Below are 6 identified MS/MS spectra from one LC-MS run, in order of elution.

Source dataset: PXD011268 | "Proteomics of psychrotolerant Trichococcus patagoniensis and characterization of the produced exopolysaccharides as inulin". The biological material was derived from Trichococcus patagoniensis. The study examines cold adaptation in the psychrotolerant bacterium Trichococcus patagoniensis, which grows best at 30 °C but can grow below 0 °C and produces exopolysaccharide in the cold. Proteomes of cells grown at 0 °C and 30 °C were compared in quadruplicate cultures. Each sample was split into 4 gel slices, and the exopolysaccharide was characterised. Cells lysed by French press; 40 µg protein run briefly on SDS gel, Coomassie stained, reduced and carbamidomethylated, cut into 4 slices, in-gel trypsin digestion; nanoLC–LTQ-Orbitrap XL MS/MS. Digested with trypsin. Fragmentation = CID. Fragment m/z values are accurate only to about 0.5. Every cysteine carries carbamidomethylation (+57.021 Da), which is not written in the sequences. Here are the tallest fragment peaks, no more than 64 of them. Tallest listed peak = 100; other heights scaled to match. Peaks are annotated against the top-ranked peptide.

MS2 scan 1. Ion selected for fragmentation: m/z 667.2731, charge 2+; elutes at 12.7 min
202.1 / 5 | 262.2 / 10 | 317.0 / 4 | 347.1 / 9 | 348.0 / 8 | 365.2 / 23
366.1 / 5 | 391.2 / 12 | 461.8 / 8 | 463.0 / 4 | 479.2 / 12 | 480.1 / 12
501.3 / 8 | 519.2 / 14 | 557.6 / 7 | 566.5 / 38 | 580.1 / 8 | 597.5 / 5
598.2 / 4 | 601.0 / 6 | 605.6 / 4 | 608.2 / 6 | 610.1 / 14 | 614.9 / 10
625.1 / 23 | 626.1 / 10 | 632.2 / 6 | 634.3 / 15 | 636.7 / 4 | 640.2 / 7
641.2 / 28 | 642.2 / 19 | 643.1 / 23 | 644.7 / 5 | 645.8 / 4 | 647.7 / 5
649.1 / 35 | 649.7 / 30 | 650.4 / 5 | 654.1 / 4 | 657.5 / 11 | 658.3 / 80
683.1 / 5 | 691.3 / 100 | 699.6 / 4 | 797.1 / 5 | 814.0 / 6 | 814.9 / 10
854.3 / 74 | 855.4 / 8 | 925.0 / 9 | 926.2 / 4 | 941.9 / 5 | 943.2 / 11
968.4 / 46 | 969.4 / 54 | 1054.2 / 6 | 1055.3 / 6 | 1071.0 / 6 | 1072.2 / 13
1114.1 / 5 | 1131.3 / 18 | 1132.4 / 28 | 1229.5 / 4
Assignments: 202.1 (b2), 262.2 (y2), 347.1 (b3-H2O), 365.2 (b3), 366.1 (b3 iso1), 391.2 (y3), 480.1 (b4), 501.3 (y4-H2O), 519.2 (y4), 566.5 (y9++), 610.1 (y10++), 625.1 (b5-H2O), 626.1 (b5-H2O iso1), 634.3 (y5), 643.1 (b5), 658.3 (p-H2O++), 683.1 (b6-NH3), 691.3 (y6), 854.3 (y7), 855.4 (y7 iso1), 943.2 (b8), 969.4 (y8), 1072.2 (b9), 1131.3 (a10), 1132.4 (y9)
ID: NSYN(+0.98)YGDQESR [0.95]

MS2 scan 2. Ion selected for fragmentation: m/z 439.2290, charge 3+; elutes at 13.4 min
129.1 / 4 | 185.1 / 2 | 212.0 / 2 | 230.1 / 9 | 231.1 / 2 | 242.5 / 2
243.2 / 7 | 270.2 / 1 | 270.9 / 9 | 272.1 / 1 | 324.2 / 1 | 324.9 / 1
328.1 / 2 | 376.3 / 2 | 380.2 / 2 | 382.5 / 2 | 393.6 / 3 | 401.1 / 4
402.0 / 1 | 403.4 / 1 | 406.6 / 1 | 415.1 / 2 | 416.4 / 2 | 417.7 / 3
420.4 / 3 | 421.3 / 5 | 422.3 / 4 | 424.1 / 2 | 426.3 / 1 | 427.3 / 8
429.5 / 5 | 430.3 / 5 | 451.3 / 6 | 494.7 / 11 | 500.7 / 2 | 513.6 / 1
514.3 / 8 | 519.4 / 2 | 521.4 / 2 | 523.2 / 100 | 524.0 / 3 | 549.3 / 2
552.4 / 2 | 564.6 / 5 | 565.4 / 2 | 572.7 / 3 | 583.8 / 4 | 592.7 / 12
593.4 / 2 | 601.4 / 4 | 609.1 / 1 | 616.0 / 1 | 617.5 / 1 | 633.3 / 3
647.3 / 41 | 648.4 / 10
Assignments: 328.1 (b5), 393.6 (y7++), 451.3 (y8++), 494.7 (y9++), 523.2 (y10++ or b12++), 592.7 (y12-H2O++ or y12-NH3++), 601.4 (y12++)
ID: GGGVGSN(+0.98)GSTLRPR [0.95]

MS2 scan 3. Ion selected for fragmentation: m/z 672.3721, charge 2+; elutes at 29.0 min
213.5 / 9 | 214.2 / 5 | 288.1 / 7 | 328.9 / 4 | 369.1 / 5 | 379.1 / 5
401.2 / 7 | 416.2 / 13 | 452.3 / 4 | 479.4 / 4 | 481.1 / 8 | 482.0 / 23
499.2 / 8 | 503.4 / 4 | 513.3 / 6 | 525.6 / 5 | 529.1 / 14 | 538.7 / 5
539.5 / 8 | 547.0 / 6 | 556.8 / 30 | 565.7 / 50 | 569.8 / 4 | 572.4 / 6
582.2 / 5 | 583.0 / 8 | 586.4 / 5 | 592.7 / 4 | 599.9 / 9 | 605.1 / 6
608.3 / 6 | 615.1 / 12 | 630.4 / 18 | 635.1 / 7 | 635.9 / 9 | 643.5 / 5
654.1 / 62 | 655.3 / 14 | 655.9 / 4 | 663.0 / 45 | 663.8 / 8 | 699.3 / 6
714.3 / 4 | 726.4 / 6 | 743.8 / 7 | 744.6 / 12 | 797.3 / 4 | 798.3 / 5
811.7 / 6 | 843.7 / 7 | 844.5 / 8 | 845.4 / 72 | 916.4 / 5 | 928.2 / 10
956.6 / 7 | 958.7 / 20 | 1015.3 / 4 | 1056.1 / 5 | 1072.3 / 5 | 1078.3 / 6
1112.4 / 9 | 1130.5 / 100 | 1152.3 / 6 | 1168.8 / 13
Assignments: 214.2 (b2), 288.1 (y2), 369.1 (b4-NH3), 416.2 (y3), 481.1 (b5-H2O), 482.0 (b5-NH3), 499.2 (b5), 529.1 (y4), 556.8 (y10-H2O++), 565.7 (y10++), 582.2 (b6-H2O), 583.0 (b6-NH3), 615.1 (y11++), 630.4 (y5), 663.0 (p-H2O++), 714.3 (b7), 726.4 (y6-H2O), 744.6 (y6), 797.3 (b8-H2O), 798.3 (b8-NH3), 845.4 (y7), 958.7 (y8), 1112.4 (y10-H2O), 1130.5 (y10)
ID: NVN(+0.98)GITNTIQLR [0.98]

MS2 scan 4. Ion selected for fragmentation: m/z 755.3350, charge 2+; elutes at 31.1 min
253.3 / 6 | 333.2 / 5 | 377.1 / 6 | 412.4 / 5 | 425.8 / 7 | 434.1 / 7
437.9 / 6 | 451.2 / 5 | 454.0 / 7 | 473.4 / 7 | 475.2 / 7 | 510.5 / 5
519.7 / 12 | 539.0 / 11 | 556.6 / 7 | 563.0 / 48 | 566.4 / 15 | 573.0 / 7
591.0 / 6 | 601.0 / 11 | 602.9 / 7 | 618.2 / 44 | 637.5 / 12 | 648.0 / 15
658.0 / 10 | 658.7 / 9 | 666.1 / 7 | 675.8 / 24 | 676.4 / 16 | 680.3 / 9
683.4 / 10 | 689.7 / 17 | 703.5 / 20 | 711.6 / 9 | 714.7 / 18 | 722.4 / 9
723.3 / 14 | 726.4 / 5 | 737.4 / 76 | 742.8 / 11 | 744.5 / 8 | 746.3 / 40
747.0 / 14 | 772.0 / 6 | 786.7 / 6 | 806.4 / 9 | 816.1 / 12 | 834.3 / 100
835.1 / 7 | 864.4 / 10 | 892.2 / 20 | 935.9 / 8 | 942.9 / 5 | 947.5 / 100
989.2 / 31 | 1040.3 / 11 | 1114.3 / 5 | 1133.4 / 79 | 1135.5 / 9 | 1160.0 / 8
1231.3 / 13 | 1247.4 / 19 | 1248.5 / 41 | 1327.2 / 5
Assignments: 333.2 (y3), 377.1 (b3), 563.0 (b4), 618.2 (y6), 676.4 (b5), 746.3 (p-H2O++), 834.3 (y8), 892.2 (b7), 947.5 (y9), 1133.4 (y10), 1248.5 (y11)
ID: M(+15.99)NDWLSEN(+0.98)GLGEK [0.95]

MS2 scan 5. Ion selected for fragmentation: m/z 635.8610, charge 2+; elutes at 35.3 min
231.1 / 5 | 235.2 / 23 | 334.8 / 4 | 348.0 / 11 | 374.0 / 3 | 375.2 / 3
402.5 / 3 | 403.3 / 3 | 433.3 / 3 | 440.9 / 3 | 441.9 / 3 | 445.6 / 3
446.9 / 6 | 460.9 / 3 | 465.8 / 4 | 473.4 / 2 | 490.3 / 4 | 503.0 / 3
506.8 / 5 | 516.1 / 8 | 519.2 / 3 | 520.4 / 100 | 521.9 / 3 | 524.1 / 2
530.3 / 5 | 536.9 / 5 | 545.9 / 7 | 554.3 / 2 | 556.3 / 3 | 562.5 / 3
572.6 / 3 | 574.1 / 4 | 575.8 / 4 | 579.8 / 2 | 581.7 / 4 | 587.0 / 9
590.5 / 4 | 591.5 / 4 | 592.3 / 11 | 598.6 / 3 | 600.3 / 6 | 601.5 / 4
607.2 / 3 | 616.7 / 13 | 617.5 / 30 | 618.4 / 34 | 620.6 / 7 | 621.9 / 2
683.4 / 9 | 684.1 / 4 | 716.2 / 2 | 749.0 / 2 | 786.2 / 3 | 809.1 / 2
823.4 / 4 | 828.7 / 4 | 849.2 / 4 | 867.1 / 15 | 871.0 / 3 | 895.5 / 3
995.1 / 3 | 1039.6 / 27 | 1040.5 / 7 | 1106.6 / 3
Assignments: 231.1 (b2), 403.3 (y3), 516.1 (y4), 520.4 (y9++), 554.3 (b5), 587.0 (y5), 683.4 (b6), 716.2 (y6), 1039.6 (y9), 1040.5 (y9 iso1)
ID: TEPLLEAIQQK via the M+1 peak [0.99]

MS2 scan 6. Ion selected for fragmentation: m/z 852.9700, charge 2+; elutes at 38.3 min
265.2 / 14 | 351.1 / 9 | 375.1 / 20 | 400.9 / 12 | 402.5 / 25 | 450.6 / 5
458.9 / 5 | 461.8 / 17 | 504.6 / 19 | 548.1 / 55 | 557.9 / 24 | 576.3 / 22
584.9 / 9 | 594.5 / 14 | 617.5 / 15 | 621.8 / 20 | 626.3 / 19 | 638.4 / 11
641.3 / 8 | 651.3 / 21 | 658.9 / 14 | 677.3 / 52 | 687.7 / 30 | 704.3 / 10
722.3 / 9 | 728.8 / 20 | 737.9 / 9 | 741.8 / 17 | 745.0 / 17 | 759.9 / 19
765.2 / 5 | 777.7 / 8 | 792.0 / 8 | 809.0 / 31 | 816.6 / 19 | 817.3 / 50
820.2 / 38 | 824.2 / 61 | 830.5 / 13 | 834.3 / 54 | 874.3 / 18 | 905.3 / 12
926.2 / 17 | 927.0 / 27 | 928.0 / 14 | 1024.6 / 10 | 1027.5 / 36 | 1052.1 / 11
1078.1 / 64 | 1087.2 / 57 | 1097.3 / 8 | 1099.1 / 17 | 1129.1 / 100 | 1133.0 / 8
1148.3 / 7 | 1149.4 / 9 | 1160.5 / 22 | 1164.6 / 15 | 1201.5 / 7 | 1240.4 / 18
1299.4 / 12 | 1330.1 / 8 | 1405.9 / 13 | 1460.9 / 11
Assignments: 375.1 (y3), 458.9 (b4-H2O), 576.3 (b5), 617.5 (y5), 677.3 (b6), 1027.5 (y9)
ID: TIDM(+15.99)VTTPIVLETVR via the M+1 peak [0.99]